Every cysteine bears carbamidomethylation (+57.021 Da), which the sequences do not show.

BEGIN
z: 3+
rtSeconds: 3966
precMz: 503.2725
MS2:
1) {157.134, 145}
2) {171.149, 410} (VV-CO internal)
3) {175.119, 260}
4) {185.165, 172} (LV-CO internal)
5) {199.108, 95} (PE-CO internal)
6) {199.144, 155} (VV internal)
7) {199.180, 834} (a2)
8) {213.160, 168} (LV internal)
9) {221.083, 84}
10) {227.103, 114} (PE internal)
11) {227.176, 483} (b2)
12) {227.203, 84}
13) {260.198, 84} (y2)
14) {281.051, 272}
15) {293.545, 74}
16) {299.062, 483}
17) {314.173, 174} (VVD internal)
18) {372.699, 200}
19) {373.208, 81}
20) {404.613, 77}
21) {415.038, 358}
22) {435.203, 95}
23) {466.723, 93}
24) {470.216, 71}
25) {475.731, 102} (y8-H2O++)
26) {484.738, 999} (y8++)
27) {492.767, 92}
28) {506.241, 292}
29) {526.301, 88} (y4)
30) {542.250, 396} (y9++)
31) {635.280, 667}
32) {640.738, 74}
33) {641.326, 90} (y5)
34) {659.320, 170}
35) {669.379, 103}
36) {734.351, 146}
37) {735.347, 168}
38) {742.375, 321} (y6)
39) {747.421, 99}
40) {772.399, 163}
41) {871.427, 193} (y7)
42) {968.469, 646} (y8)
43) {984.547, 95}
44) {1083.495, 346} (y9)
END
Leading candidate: LLVVDPETDEHLK (confidence 0.99)
Backbone bonds with an ion: 8 of 12 | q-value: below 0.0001 | Source protein: Na(+)/H(+) exchange regulatory cofactor NHE-RF (Slc9a3r1, G3GTH2) | Taxon: Cricetulus griseus | Residues the ladder does not order: E10-H11, L12-K13

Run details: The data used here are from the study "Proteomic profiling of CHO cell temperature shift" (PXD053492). Organism of origin: Cricetulus griseus. Conditions of this sample: strain: CHO-K1 (monoclonal antibody producing); material: cells; medium: SFM-II; treatment: 37 °C (no shift). Peptides were generated by digestion with trypsin. Spectra were recorded on Orbitrap Eclipse using HCD fragmentation.